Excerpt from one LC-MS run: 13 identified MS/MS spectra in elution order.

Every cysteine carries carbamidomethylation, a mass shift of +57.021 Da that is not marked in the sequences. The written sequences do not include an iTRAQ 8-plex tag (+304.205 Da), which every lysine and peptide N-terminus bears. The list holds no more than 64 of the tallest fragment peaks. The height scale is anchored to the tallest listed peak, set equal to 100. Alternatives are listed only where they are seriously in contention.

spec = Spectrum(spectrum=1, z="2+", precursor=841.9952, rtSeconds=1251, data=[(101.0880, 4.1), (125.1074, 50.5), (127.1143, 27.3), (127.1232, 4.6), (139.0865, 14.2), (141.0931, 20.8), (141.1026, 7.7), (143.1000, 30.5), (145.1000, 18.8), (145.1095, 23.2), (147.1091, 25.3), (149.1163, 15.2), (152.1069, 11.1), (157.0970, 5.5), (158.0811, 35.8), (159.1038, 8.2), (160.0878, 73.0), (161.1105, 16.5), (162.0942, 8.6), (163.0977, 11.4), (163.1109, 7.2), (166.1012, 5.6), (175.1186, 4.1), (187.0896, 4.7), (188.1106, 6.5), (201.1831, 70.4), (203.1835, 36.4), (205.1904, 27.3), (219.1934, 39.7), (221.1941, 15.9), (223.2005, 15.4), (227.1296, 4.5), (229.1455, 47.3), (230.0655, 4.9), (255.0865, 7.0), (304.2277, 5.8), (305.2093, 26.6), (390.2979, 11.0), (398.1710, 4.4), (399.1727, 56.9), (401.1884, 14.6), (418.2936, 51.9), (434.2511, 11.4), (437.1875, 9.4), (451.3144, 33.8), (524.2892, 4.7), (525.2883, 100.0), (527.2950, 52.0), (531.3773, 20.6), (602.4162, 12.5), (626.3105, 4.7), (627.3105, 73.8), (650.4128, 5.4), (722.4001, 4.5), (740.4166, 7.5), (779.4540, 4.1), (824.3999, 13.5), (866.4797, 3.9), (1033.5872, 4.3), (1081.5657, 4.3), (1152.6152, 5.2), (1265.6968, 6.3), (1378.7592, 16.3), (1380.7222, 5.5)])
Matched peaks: y_1 +K (451.3144), y_3 +AQ (650.4128), y_4 +E (779.4540), y_5 +S (866.4797), y_7 +SQ (1081.5657), y_8 +A (1152.6152), y_9 +I (1265.6968), b_1 +I (418.2936), b_2 +I (531.3773), b_3 +A (602.4162), b_7 (1033.5872), a_1 (390.2979), cleaved tag (305.2093)
Rank 1: IIASQSEAQK (prob. 0.90)
Formula: C59[13C]14H127N19[15N]2O23

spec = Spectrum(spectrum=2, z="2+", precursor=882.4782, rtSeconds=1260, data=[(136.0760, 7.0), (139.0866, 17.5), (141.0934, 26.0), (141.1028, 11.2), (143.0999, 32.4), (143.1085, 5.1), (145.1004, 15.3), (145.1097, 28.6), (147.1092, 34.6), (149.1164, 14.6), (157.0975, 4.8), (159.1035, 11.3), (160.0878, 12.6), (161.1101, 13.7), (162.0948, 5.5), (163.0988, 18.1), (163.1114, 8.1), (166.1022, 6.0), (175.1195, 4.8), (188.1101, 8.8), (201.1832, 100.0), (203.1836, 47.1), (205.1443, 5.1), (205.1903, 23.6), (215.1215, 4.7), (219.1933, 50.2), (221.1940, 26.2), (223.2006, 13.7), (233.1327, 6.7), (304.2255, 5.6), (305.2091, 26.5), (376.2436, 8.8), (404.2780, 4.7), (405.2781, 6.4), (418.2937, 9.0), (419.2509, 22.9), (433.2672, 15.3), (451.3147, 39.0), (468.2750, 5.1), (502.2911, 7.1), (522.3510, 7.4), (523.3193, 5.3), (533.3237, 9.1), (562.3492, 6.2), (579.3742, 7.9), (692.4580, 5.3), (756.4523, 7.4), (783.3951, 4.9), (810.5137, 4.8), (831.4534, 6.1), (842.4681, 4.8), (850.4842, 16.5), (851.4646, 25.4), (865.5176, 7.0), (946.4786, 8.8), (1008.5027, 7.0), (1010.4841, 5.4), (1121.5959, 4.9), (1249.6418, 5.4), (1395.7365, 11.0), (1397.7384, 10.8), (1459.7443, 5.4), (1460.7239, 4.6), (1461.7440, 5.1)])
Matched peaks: y_1 +K (451.3147), y_2 +Q (579.3742), y_3 +I (692.4580), b_1 +N (419.2509), y_2-NH3 (562.3492), b_2-CH4SO (502.2911), b_7-CH4SO (1008.5027), b_8-CH4SO (1121.5959), b_9-CH4SO (1249.6418), precursor-CH4SO(2+) (850.4842)
Rank 1: NM(+15.99)NSFSAIQK (prob. 0.90)
Formula: C62[13C]14H126N20[15N]2O23S

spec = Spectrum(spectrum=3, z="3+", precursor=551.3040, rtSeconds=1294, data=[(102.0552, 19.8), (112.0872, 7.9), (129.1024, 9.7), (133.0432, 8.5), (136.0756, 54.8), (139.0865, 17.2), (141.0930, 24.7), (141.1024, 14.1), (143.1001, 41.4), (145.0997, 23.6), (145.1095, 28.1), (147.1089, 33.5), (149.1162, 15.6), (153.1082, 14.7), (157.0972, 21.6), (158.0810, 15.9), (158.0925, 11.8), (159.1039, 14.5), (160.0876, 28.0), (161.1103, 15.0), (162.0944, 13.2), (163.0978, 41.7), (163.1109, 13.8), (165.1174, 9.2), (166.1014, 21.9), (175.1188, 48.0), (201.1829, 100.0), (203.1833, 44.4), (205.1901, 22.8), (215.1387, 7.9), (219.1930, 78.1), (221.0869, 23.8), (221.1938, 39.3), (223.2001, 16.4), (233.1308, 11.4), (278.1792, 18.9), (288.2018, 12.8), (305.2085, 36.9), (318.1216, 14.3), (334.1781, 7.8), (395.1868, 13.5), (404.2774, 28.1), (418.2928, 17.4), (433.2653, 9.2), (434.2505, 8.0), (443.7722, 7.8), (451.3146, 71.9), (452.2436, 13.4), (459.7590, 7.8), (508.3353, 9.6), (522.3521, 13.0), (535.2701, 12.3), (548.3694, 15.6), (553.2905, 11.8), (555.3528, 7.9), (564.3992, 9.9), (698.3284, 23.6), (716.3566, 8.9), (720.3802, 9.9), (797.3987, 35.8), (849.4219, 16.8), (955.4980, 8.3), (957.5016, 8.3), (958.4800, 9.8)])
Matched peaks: y_1 +K (451.3146), y_2 +A (522.3521), b_1 +M(+15.99) (452.2436), b_2 +T (553.2905), b_3 +Y (716.3566), b_5 +LE (958.4800), immonium E (102.0552), immonium Y (136.0756), cleaved tag (305.2085)
Rank 1: M(+15.99)TYLEATAK (prob. 0.90)
Formula: C59[13C]14H122N16[15N]2O22S

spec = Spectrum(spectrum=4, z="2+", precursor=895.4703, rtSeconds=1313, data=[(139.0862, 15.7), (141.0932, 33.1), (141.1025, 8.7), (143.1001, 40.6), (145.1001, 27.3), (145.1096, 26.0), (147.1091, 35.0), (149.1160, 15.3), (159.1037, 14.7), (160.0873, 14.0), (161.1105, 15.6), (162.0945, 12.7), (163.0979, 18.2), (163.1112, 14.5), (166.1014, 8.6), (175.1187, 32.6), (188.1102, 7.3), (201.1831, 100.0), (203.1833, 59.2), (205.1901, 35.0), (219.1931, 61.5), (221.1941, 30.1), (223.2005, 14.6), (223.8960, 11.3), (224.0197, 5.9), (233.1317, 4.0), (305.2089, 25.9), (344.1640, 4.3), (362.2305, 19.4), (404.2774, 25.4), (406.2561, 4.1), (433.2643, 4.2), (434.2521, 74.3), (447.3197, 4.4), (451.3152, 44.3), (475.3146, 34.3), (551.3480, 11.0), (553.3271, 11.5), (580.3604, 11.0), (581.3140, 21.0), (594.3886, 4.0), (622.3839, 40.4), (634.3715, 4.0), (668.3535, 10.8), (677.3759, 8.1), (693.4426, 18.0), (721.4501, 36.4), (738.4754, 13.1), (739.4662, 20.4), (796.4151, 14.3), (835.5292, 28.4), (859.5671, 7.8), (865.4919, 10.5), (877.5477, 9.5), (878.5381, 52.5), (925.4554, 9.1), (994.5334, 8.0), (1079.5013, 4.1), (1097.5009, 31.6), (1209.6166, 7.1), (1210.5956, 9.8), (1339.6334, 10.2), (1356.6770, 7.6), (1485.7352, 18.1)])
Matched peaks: y_1 +K (451.3152), y_2 +E (580.3604), y_3 +I (693.4426), y_5 +GD (865.4919), y_6 +E (994.5334), y_8 +SQ (1209.6166), y_9 +F (1356.6770), b_1 +E (434.2521), b_2 +F (581.3140), b_3 +S (668.3535), b_4 +Q (796.4151), b_5 +E (925.4554), b_7 +GD (1097.5009), b_8 +I (1210.5956), b_9 +E (1339.6334), b_7-H2O (1079.5013), a_1 (406.2561), a_2 (553.3271), cleaved tag (305.2089)
Rank 1: EFSQEGDIEK (prob. 0.99)
Formula: C64[13C]14H124N18[15N]2O27

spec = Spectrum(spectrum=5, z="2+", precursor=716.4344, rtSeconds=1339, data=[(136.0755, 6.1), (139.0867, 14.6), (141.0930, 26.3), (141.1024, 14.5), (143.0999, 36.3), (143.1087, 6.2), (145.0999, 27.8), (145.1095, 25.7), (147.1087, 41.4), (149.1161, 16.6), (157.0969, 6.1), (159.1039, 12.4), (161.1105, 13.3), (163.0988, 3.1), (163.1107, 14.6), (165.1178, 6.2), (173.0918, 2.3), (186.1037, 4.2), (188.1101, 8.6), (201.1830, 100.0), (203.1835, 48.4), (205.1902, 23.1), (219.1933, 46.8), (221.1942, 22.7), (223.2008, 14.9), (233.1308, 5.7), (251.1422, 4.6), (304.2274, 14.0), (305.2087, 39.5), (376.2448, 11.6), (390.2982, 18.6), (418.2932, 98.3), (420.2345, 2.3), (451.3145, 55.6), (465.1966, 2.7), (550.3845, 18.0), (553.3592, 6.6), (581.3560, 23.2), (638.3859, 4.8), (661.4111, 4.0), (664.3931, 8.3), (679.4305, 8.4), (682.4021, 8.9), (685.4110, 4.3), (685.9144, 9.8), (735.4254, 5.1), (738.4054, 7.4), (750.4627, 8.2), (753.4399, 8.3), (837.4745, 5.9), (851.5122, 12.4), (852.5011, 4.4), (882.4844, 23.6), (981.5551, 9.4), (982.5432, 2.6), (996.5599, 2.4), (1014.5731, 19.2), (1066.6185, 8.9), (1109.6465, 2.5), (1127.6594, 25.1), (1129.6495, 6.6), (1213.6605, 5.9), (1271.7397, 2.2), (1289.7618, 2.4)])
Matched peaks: y_1 +K (451.3145), y_2 +V (550.3845), y_3 +E (679.4305), y_4 +A (750.4627), y_5 +T (851.5122), y_6 +Y (1014.5731), b_1 +I (418.2932), b_2 +Y (581.3560), b_3 +T (682.4021), b_4 +A (753.4399), b_5 +E (882.4844), b_6 +V (981.5551), y_3-H2O (661.4111), y_6-H2O (996.5599), b_3-H2O (664.3931), b_4-H2O (735.4254), a_1 (390.2982), a_2 (553.3592), internal YTAE (465.1966), immonium Y (136.0755), cleaved tag (305.2087)
Rank 1: IYTAEVK (prob. 0.99)
Formula: C52[13C]14H110N14[15N]2O18

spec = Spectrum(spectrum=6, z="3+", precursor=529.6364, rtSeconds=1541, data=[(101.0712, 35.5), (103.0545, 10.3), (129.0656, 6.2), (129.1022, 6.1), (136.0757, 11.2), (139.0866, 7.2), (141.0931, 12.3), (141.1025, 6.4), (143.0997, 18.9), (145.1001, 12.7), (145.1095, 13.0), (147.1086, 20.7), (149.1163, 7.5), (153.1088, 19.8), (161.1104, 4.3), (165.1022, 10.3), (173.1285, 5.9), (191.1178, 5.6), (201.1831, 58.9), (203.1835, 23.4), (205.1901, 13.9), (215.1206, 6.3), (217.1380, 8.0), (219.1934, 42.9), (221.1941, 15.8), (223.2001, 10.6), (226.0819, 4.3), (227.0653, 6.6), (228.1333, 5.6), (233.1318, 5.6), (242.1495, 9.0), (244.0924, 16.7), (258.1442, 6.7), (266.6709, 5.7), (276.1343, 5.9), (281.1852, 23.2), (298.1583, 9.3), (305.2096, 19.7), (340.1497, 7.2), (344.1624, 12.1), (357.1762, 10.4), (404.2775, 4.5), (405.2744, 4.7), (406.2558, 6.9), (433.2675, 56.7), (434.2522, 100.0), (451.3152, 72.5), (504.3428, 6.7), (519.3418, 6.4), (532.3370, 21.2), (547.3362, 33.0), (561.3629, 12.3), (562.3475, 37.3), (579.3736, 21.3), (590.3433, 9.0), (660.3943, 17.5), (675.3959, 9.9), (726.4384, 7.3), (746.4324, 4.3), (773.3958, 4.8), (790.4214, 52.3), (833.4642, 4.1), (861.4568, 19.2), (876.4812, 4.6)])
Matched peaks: y_1 +K (451.3152), y_2 +Q (579.3736), y_3 +F (726.4384), b_1 +E (434.2522), b_2 +L (547.3362), b_3 +Q (675.3959), b_4 +D (790.4214), b_5 +A (861.4568), y_2-H2O (561.3629), y_2-NH3 (562.3475), b_4-NH3 (773.3958), a_1 (406.2558), a_2 (519.3418), a_5 (833.4642), internal LQD (357.1762), immonium Q (101.0712), cleaved tag (305.2096)
Rank 1: ELQDAFQK (prob. 0.99)
Formula: C57[13C]14H115N17[15N]2O21

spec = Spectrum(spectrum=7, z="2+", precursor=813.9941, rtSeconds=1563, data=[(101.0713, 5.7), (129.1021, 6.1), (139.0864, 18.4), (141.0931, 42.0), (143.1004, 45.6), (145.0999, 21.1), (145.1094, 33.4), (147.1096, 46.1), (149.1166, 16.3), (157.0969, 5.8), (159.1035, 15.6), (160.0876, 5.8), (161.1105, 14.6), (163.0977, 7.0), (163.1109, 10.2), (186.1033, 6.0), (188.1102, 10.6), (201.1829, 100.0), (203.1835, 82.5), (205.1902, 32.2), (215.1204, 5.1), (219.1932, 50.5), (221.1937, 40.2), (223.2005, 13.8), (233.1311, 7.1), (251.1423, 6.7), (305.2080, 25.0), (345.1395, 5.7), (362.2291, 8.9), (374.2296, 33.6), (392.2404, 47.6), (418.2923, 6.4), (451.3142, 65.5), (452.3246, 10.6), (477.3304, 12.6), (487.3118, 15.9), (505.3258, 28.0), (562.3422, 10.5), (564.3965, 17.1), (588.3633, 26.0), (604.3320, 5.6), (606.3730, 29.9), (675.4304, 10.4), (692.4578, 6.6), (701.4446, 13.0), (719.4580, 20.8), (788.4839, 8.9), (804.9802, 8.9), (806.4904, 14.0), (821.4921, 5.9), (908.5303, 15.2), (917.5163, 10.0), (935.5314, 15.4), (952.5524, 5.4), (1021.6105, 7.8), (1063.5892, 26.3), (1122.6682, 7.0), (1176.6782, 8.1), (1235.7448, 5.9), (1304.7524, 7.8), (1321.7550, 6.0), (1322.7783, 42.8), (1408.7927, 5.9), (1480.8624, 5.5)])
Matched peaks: y_1 +K (451.3142), y_2 +L (564.3965), y_3 +Q (692.4578), y_4 +E (821.4921), y_5 +S (908.5303), y_6 +L (1021.6105), y_7 +T (1122.6682), y_8 +L (1235.7448), b_1 +S (392.2404), b_2 +L (505.3258), b_3 +T (606.3730), b_4 +L (719.4580), b_5 +S (806.4904), b_6 +E (935.5314), b_7 +Q (1063.5892), b_8 +L (1176.6782), y_3-NH3 (675.4304), b_2-H2O (487.3118), b_3-H2O (588.3633), b_4-H2O (701.4446), b_5-H2O (788.4839), b_6-H2O (917.5163), a_2 (477.3304), precursor-H2O(2+) (804.9802), internal SEQ (345.1395), immonium Q (101.0713)
Rank 1: SLTLSEQLK (prob. 0.99)
Formula: C58[13C]14H127N17[15N]2O22

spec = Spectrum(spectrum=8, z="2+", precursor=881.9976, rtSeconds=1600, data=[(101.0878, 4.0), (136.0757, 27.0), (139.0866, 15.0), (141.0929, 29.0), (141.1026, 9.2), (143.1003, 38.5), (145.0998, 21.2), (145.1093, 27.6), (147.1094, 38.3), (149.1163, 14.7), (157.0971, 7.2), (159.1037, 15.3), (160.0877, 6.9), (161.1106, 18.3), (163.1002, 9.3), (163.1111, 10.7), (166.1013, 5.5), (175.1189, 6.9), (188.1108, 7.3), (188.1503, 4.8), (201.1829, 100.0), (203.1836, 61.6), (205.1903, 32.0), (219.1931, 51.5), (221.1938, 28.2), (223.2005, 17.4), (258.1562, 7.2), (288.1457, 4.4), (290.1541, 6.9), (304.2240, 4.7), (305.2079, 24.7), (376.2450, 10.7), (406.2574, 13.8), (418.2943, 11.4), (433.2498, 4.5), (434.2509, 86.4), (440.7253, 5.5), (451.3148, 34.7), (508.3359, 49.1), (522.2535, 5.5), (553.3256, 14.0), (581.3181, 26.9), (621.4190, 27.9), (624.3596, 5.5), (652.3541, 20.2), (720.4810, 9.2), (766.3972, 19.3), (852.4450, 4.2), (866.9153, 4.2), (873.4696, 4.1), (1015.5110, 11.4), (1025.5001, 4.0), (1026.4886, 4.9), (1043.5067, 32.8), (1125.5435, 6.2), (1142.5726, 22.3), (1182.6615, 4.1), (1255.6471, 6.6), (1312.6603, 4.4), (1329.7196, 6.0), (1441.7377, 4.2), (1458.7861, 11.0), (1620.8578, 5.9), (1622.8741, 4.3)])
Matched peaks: y_1 +K (451.3148), y_2 +G (508.3359), y_3 +I (621.4190), y_4 +V (720.4810), y_8 (1182.6615), y_9 +F (1329.7196), b_1 +E (434.2509), b_2 +F (581.3181), b_3 +A (652.3541), b_4 +N (766.3972), b_6 +NY (1043.5067), b_7 +V (1142.5726), b_8 +I (1255.6471), b_9 +G (1312.6603), b_6-H2O (1025.5001), b_6-NH3 (1026.4886), b_7-NH3 (1125.5435), a_1 (406.2574), a_2 (553.3256), a_3 (624.3596), a_6 (1015.5110), precursor-NH3(2+) (873.4696), immonium Y (136.0757), cleaved tag (305.2079)
Rank 1: EFANNYVIGK (prob. 0.99)
Formula: C67[13C]14H127N19[15N]2O22

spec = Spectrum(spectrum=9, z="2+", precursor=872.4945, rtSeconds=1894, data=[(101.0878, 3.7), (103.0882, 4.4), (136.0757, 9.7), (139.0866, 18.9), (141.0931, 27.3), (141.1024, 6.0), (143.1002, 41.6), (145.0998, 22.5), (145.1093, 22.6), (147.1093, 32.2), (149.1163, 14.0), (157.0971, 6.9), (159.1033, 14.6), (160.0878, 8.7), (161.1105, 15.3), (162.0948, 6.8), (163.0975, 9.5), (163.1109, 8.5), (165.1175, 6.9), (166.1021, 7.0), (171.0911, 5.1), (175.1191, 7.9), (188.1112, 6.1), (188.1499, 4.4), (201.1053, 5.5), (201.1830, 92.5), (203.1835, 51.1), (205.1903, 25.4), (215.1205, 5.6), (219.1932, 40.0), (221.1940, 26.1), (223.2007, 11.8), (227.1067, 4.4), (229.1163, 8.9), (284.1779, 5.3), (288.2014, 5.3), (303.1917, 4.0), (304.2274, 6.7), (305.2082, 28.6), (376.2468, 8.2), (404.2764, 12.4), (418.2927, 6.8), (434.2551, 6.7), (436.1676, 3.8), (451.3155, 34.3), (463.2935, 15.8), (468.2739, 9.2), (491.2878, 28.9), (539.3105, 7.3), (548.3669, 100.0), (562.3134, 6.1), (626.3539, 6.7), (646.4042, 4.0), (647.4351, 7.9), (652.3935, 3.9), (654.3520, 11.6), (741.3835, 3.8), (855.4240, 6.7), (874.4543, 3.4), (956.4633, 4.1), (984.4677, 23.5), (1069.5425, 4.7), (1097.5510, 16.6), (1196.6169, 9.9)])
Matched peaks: y_1 +K (451.3155), y_2 +P (548.3669), y_3 +V (647.4351), b_1 +W (491.2878), b_2 +Y (654.3520), b_3 +S (741.3835), b_4 +N (855.4240), b_5 +E (984.4677), b_6 +L (1097.5510), b_7 +V (1196.6169), a_1 (463.2935), a_2 (626.3539), immonium Y (136.0757), cleaved tag (305.2082)
Rank 1: WYSNELVPK (prob. 0.99)
Formula: C68[13C]14H126N18[15N]2O21

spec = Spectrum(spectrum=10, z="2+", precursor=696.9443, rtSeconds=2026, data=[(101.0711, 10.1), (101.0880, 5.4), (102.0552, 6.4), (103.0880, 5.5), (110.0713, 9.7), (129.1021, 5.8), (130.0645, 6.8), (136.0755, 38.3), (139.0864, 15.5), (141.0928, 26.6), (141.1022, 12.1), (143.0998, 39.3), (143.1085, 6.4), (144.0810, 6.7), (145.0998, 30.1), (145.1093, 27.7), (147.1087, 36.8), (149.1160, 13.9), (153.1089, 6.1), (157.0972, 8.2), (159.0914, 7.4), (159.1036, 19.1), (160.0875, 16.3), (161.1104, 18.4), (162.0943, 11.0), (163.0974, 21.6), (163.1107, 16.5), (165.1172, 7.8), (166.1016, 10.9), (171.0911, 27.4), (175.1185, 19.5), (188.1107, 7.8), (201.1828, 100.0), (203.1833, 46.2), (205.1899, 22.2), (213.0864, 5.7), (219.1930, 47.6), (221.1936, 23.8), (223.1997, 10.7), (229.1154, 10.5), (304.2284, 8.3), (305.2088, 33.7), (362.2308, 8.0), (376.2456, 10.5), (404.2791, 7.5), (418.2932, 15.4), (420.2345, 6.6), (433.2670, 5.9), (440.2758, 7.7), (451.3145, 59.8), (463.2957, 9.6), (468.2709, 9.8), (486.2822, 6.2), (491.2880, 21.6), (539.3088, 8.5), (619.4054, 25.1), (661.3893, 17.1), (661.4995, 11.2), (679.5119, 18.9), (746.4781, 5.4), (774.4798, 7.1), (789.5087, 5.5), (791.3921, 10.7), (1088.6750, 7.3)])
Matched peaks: y_1 +K (451.3145), y_3 +PA (619.4054), y_5 +GL (789.5087), b_1 +W (491.2880), b_3 +LG (661.3893), b_4 +L (774.4798), a_1 (463.2957), a_4 (746.4781), immonium W (159.0914), cleaved tag (305.2088)
Rank 1: WLGLPAK (prob. 0.90)
Formula: C53[13C]14H109N15[15N]2O14

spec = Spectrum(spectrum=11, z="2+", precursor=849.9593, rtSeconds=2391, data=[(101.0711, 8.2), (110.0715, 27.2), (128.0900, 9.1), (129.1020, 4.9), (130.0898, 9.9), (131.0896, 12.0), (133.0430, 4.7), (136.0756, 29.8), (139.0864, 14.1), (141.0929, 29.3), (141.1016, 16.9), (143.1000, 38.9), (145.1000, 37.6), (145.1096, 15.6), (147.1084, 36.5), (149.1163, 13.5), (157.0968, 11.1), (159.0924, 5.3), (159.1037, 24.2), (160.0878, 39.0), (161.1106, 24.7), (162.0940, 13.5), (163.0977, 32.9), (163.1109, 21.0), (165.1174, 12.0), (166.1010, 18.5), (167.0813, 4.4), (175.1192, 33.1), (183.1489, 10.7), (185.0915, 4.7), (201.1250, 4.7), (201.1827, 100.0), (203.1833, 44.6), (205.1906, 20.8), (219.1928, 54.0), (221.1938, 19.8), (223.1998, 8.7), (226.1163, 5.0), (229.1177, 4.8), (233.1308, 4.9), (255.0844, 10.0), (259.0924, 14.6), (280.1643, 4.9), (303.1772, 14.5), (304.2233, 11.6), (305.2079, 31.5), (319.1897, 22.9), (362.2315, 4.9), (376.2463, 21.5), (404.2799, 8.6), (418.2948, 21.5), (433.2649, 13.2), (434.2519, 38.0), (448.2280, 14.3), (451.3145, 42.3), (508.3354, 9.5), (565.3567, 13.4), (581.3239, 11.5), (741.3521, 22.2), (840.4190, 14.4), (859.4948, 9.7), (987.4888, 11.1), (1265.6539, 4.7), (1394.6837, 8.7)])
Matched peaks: y_1 +K (451.3145), y_2 +G (508.3354), y_3 +G (565.3567), y_5 +FF (859.4948), y_8 +FCV (1265.6539), b_1 +E (434.2519), b_2 +F (581.3239), b_3 +C (741.3521), b_4 +V (840.4190), b_5 +F (987.4888), immonium C(cam) (133.0430)
Rank 1: EFCVFFGGK (prob. 0.90)
Formula: C66[13C]14H119N17[15N]2O19S

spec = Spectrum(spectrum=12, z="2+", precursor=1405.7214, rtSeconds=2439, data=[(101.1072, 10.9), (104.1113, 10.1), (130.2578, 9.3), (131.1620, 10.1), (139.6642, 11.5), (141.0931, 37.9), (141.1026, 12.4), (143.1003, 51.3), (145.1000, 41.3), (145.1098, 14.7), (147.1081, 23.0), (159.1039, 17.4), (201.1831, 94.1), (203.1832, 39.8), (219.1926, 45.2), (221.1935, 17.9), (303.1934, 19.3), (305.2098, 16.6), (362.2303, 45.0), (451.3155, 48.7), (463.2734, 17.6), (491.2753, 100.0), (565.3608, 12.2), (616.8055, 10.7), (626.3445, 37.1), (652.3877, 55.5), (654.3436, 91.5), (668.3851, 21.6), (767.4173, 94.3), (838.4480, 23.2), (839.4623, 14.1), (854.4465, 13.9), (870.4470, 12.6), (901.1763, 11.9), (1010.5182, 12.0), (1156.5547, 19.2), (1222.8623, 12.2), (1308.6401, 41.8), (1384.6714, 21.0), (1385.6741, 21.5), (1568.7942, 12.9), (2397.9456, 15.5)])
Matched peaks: y_1 +K (451.3155), y_2 +N (565.3608), y_3 +S (652.3877), y_5 +AD (838.4480), b_1 +G (362.2303), b_2 +E (491.2753), b_3 +Y (654.3436), b_4 +L (767.4173), b_5 +S (854.4465), b_8 +SSQ (1156.5547), b_10 +LD (1384.6714), b_12 +AL (1568.7942), a_2 (463.2734), a_3 (626.3445), cleaved tag (305.2098), b_10 M+1 (1385.6741)
Rank 1: GEYLSSSQLDALSAM(+15.99)VADSNK (prob. 0.99)
Formula: C105[13C]14H196N30[15N]2O43S

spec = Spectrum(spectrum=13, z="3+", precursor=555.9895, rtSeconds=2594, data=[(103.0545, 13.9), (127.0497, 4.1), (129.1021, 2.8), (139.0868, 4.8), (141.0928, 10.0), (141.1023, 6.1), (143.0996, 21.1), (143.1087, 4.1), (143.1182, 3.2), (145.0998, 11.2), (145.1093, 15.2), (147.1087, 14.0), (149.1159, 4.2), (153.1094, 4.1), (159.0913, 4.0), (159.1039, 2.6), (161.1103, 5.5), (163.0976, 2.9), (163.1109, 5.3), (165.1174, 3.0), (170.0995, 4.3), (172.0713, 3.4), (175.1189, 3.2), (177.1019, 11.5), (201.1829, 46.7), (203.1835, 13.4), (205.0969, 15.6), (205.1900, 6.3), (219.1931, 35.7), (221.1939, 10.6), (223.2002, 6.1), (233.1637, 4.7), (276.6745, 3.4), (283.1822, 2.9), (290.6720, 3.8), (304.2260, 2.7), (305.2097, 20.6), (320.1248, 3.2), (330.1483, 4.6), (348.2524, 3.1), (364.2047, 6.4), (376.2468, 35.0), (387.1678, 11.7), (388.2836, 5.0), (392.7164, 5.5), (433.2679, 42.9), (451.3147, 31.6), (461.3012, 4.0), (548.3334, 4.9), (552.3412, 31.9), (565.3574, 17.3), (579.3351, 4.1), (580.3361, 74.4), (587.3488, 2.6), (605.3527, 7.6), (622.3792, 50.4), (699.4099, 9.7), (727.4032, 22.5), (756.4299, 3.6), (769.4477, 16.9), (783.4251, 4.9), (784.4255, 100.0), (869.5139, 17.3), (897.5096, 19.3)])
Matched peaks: y_1 +K (451.3147), y_2 +N (565.3574), y_2(2+) (283.1822), y_3 +G (622.3792), y_4 +F (769.4477), b_1 +A (376.2468), b_2 +G (433.2679), b_3 +F (580.3361), b_4 +F (727.4032), b_5 +G (784.4255), b_6 +L (897.5096), y_2-NH3 (548.3334), y_3-NH3 (605.3527), a_1 (348.2524), a_3 (552.3412), a_4 (699.4099), a_5 (756.4299), a_6 (869.5139), internal GN (172.0713), internal GF-CO (177.1019), internal GF (205.0969), cleaved tag (305.2097)
Rank 1: AGFFGLFGNK (prob. 0.99)
Formula: C66[13C]14H120N18[15N]2O18

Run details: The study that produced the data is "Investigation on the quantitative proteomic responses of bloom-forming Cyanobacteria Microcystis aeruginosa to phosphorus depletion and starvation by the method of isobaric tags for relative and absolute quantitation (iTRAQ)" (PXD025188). Taxon: Microcystis aeruginosa. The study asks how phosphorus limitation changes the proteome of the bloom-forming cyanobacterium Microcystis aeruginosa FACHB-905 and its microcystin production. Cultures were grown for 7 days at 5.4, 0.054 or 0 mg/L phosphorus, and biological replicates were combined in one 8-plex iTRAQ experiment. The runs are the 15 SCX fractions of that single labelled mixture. Sample details: strain: FACHB-905; material: cells; medium: BG-11 with varied phosphorus; time: 7 days; mixed conditions: phosphorus 5.4 mg/L (2 replicates), 0.054 mg/L (3 replicates), 0 mg/L (3 replicates); fraction: SCX fraction 7. Proteolytic enzyme: trypsin. Instrument: Q Exactive HF, HCD.